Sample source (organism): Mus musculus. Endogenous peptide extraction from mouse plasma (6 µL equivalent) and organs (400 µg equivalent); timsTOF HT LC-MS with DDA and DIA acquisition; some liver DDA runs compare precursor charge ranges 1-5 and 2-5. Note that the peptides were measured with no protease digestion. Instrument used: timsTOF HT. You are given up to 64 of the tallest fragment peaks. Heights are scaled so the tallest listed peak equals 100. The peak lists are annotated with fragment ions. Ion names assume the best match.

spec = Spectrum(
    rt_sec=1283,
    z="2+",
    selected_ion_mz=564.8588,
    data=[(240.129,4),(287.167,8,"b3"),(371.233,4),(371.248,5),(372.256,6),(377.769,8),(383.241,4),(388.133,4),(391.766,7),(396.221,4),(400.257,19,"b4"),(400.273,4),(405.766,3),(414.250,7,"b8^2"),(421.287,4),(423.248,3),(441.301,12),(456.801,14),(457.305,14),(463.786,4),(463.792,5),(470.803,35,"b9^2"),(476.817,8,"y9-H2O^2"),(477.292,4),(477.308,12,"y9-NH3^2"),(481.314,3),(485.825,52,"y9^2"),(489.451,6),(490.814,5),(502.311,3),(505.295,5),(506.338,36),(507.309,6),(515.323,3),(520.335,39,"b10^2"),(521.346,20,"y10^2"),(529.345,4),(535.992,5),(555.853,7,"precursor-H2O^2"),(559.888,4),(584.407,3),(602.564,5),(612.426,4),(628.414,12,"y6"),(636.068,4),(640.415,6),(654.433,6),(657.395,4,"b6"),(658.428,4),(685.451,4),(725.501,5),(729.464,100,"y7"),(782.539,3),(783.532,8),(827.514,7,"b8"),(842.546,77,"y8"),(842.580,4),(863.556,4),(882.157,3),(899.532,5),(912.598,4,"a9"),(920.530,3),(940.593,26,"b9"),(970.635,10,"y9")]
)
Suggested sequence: SAKITRLGLVA (0.99)
Formula: C50H93N15O14 | Calculated mass: 1127.7026 Da | Mass error: +0.4 ppm | Explained intensity: 63% | Bond coverage: 9 of 10 | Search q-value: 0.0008 | Source protein: Beta-1-syntrophin (Sntb1, Q99L88) | Residues: 527-537 | Order not fixed by the main ion series: L7-G8